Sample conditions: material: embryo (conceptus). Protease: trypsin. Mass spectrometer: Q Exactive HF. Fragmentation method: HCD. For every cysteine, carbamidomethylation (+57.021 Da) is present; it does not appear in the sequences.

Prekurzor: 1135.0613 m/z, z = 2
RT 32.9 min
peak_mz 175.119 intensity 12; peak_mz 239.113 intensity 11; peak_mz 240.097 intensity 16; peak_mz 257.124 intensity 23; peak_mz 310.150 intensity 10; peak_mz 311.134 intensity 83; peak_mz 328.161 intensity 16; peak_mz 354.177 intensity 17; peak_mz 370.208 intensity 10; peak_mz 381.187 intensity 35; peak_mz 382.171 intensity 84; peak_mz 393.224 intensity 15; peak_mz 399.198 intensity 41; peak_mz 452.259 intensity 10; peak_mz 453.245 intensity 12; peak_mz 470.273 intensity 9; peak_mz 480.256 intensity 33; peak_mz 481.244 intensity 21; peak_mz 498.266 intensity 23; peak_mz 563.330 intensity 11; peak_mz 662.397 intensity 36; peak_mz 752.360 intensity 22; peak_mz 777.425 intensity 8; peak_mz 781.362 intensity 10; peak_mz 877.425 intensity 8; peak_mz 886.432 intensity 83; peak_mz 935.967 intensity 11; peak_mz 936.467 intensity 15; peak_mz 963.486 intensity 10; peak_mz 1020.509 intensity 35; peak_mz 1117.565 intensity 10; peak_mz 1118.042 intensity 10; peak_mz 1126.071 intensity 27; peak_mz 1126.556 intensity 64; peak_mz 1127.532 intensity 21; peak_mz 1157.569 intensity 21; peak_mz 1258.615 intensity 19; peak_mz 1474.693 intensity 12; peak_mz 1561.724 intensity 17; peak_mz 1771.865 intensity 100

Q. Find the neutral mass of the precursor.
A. 2268.108 Da, obtained as 2 × (m/z − 1.00728).

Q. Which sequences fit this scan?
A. QQAAVPLSSETHGGEDVAVFAR (99%)

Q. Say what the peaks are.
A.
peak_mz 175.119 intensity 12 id y1; peak_mz 239.113 intensity 11 id b2-H2O; peak_mz 240.097 intensity 16 id b2-NH3; peak_mz 257.124 intensity 23 id b2; peak_mz 310.150 intensity 10 id b3-H2O; peak_mz 311.134 intensity 83 id b3-NH3; peak_mz 328.161 intensity 16 id b3; peak_mz 354.177 intensity 17 id ?; peak_mz 370.208 intensity 10 id int. QAAV; peak_mz 381.187 intensity 35 id b4-H2O; peak_mz 382.171 intensity 84 id b4-NH3; peak_mz 393.224 intensity 15 id y3; peak_mz 399.198 intensity 41 id b4; peak_mz 452.259 intensity 10 id ?; peak_mz 453.245 intensity 12 id ?; peak_mz 470.273 intensity 9 id a5; peak_mz 480.256 intensity 33 id b5-H2O; peak_mz 481.244 intensity 21 id b5-NH3; peak_mz 498.266 intensity 23 id b5; peak_mz 563.330 intensity 11 id y5; peak_mz 662.397 intensity 36 id y6; peak_mz 752.360 intensity 22 id ?; peak_mz 777.425 intensity 8 id y7; peak_mz 781.362 intensity 10 id y15++; peak_mz 877.425 intensity 8 id y17-H2O++; peak_mz 886.432 intensity 83 id y17++; peak_mz 935.967 intensity 11 id y18++; peak_mz 936.467 intensity 15 id y18++ isotope; peak_mz 963.486 intensity 10 id y9; peak_mz 1020.509 intensity 35 id y10; peak_mz 1117.565 intensity 10 id ?; peak_mz 1118.042 intensity 10 id ?; peak_mz 1126.071 intensity 27 id ?; peak_mz 1126.556 intensity 64 id p-NH3++; peak_mz 1127.532 intensity 21 id ?; peak_mz 1157.569 intensity 21 id y11; peak_mz 1258.615 intensity 19 id y12; peak_mz 1474.693 intensity 12 id y14; peak_mz 1561.724 intensity 17 id y15; peak_mz 1771.865 intensity 100 id y17

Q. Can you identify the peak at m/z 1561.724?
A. m/z 1561.724 represents y15, namely the last 15 residues (SSETHGGEDVAVFAR), charge 1+.

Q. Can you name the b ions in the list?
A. b2, b3, b4 and b5.

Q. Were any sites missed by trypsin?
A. Missed cleavages: none.